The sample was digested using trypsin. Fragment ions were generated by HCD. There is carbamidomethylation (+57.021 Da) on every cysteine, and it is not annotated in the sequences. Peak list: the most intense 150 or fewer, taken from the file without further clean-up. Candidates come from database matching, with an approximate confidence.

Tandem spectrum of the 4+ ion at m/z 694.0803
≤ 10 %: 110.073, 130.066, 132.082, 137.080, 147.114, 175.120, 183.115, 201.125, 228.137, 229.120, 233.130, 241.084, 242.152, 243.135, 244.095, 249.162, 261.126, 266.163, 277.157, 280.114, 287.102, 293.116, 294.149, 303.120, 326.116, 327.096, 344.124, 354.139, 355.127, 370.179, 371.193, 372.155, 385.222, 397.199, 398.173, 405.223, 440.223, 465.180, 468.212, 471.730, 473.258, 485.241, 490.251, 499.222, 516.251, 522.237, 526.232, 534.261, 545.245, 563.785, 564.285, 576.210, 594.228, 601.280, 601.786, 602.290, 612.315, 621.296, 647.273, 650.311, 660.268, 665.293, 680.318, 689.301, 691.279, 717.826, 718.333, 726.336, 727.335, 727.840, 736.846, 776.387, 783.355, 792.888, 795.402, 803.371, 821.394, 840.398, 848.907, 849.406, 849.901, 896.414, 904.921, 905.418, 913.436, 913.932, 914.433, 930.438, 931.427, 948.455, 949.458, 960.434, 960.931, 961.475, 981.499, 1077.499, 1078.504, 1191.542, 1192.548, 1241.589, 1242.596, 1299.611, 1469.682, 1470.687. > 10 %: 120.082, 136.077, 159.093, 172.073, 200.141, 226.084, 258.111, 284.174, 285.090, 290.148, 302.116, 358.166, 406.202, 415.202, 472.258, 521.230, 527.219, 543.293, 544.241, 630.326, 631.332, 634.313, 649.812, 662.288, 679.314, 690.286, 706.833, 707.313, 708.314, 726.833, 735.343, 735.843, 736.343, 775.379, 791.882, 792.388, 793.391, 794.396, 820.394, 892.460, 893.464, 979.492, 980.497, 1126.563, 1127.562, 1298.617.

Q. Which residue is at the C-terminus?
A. K = lysine.

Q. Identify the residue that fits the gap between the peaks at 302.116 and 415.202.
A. Peak-to-peak difference 113.086; matches leucine or isoleucine (L/I), residue mass 113.084.

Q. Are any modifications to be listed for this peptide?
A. No modifications to list.

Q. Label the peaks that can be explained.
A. 147.114 = y1, 284.174 = y2, 385.222 = y3, 472.258 = y4, 543.293 = y5, 630.326 = y6, 793.391 = y7, 397.199 = y7^2, 892.460 = y8, 979.492 = y9, 490.251 = y9^2, 1126.563 = y10, 563.785 = y10^2, 1241.589 = y11, 621.296 = y11^2, 1298.617 = y12, 649.812 = y12^2, 706.833 = y13^2, 1469.682 = y14, 735.343 = y14^2, 791.882 = y15^2, 848.907 = y16^2, 913.436 = y17^2, 302.116 = b2, 415.202 = b3, 544.241 = b4, 707.313 = b5, 820.394 = b6, 948.455 = b7, 1077.499 = b8, 1191.542 = b9, 266.163 = y2-H2O, 612.315 = y6-H2O, 775.379 = y7-H2O, 961.475 = y9-H2O, 726.336 = y14-H2O^2, 726.833 = y14-NH3^2, 840.398 = y16-NH3^2, 904.921 = y17-NH3^2, 526.232 = b4-H2O, 689.301 = b5-H2O, 930.438 = b7-H2O, 931.427 = b7-NH3, 516.251 = a4, 679.314 = a5, 172.073 = GN internal, 200.141 = NI-CO internal, 201.125 = DL-CO internal, 226.084 = EN-H2O internal, 228.137 = NI internal, 229.120 = DL internal, 242.152 = LQ internal, 243.135 = LE internal, 244.095 = EN internal, 249.162 = YL-CO internal, 258.111 = QE internal, 277.157 = YL internal, 287.102 = NGD internal, 293.116 = EY internal, 344.124 = GNGD internal, 358.166 = DLE internal, 371.193 = LQE internal, 372.155 = QEN internal, 406.202 = LEY internal, 485.241 = LQEN internal, 521.230 = DLEY internal, 534.261 = EYLQ internal, 110.073 = immonium H, 120.082 = immonium F, 136.077 = immonium Y, 159.093 = immonium W, 137.080 = immonium Y+i, 303.120 = b2+i, 473.258 = y4+i, 522.237 = DLEY internal+i, 545.245 = b4+i, 564.285 = y10^2+i, 631.332 = y6+i, 650.311 = y12^2+i, 680.318 = a5+i, 708.314 = b5+i, 727.335 = y14-NH3^2+i, 727.840 = y14-NH3^2+2i, 735.843 = y14^2+i, 736.343 = y14^2+2i, 736.846 = y14^2+3i, 776.387 = y7-H2O+i, 792.388 = y15^2+i, 792.888 = y15^2+2i, 794.396 = y7+i, 795.402 = y7+2i, 821.394 = b6+i, 849.406 = y16^2+i, 849.901 = y16^2+2i, 893.464 = y8+i, 905.418 = y17-NH3^2+i, 913.932 = y17^2+i, 914.433 = y17^2+2i, 949.458 = b7+i, 980.497 = y9+i, 981.499 = y9+2i, 1078.504 = b8+i, 1127.562 = y10+i, 1192.548 = b9+i, 1242.596 = y11+i, 1299.611 = y12+i, 1470.687 = y14+i

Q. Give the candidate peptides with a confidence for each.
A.
#1 WDLEYLQENIGNGDFSVYSASTHK: 99%